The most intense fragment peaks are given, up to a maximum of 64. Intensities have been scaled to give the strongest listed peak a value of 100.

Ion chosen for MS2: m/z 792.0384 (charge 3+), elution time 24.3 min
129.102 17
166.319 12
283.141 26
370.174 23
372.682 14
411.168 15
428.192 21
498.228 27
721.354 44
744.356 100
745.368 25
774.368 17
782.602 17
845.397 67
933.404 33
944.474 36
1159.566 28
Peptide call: QGGGQPSSFSPGQSQVTPQDQEK
Match confidence: very likely
Modified residues: none; Formula: C98H152N30O39; Theoretical neutral mass: 2373.0833 Da; Matched intensity: 81%; Species: Mus musculus
Peak labels:
129.102 17 y1-18
166.319 12 unassigned
283.141 26 internal GQP
370.174 23 internal GQPS
372.682 14 y6^2
411.168 15 b5-17
428.192 21 b5
498.228 27 unassigned
721.354 44 y13^2
744.356 100 y6
745.368 25 unassigned
774.368 17 unassigned
782.602 17 unassigned
845.397 67 y7
933.404 33 b10
944.474 36 y8
1159.566 28 y10

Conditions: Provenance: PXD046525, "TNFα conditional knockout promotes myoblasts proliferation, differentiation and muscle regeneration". In terms of species, the sample is from Mus musculus. The sample: material: primary myoblasts; genotype: floxed control (Tnf flox); time: 2 days differentiation; extract: nuclear protein fraction. For digestion, trypsin was used. The peptide ions were fragmented by HCD; the mass spectrometer was Orbitrap Exploris 480.